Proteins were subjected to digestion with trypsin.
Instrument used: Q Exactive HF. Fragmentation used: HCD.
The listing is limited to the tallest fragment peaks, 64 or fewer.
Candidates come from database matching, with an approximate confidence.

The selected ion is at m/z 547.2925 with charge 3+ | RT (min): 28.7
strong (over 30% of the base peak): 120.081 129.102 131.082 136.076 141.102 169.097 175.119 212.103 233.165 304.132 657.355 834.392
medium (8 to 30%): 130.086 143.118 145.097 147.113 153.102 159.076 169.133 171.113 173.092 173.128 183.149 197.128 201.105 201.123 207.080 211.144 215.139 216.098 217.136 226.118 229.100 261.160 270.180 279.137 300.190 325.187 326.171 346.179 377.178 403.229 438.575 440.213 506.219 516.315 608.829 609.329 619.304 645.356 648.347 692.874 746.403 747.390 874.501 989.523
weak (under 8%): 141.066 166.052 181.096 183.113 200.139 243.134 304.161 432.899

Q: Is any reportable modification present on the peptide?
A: No reportable modification.

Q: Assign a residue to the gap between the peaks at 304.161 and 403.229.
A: The step is 99.068; valine (V) has residue mass 99.068 and matches it.

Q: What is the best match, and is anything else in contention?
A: GTPAPNIDKTELVER
Estimated confidence: very high

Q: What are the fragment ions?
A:
- y1, 175.119
- y2, 304.161
- y3, 403.229
- y4, 516.315
- y5, 645.356
- y6, 746.403
- y7, 874.501
- y8, 989.523
- y10++, 608.829
- y11++, 657.355
- y12++, 692.874
- b2, 159.076
- y11-H2O++, 648.347
- b2-H2O, 141.066
- a2, 131.082
- internal-PNI, 325.187
- internal-PNID, 440.213
- y10++ 13C, 609.329

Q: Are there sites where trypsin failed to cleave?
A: Yes: after K9 (1 in all).

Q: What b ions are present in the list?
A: b2.

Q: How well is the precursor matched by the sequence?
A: m/z (calc) = 547.2932; error = -1.2 ppm.

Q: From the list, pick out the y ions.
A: y1, y2, y3, y4, y5, y6, y7, y8, y10, y11 and y12.